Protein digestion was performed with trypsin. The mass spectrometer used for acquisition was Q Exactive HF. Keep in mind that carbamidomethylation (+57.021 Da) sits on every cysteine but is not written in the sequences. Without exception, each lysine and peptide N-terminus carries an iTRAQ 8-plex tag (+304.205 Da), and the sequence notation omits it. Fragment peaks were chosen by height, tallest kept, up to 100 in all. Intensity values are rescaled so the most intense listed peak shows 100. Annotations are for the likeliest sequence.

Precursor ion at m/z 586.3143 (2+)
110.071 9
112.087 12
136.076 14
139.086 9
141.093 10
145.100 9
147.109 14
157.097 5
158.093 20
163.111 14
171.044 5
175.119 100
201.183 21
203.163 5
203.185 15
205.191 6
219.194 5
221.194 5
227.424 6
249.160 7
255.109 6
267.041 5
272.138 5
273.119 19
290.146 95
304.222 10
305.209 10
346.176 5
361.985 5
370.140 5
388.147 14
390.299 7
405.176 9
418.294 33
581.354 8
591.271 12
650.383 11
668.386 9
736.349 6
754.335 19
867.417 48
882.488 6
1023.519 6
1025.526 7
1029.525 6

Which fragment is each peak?
112.087,R-NH3 immonium
136.076,Y immonium
158.093,y1-NH3
175.119,y1
272.138,y2-H2O
273.119,y2-NH3
290.146,y2
388.147,y3-NH3
390.299,a1
405.176,y3
418.294,b1
581.354,b2
591.271,y5
650.383,b3-H2O
668.386,b3
754.335,y6
882.488,b5

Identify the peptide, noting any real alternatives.
LYSVDDR
How sure: confident, 98%
Could also be: -

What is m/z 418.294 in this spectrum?
m/z 418.294 is b1: the first residue (L), charge 1+.

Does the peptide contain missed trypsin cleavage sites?
None were missed.

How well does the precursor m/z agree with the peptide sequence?
Theoretical m/z 586.3167; mass error -4.0 ppm.

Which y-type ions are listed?
y1, y2, y3, y5 and y6.